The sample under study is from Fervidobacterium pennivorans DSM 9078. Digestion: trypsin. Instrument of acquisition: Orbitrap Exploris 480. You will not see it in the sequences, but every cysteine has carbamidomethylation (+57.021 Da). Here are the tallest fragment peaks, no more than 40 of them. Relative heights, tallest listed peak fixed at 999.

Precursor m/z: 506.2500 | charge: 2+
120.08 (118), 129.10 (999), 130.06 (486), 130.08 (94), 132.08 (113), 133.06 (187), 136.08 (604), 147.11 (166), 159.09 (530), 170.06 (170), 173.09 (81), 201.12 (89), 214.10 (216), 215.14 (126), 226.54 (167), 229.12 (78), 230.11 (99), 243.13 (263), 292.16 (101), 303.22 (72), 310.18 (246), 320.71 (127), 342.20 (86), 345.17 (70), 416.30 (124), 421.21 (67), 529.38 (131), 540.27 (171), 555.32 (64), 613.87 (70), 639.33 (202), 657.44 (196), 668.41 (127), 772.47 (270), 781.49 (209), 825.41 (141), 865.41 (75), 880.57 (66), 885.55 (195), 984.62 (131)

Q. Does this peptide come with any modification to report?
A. No, nothing to report.

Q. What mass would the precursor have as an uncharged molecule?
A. Computed: 1010.485 Da. Method: (m/z − 1.00728) × 2.

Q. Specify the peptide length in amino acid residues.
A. A total of 7 residues.

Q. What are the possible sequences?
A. WWVTEYK
Confidence: very strong, 99%

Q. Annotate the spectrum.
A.
* 129.10 = y1-H2O
* 130.08 = y1-NH3
* 136.08 = Y immonium
* 147.11 = y1
* 159.09 = W immonium
* 310.18 = y2
* 345.17 = a2
* 421.21 = y3-H2O
* 540.27 = y4
* 639.33 = y5
* 825.41 = y6
Apparently also in the isolation window: YKLEVLDQLIRK, charge 3, m/z 506.64; its peaks: b2 292.16, y3 416.30, y4 529.38, y5 657.44, y6 772.47, y7 885.55, y8 984.62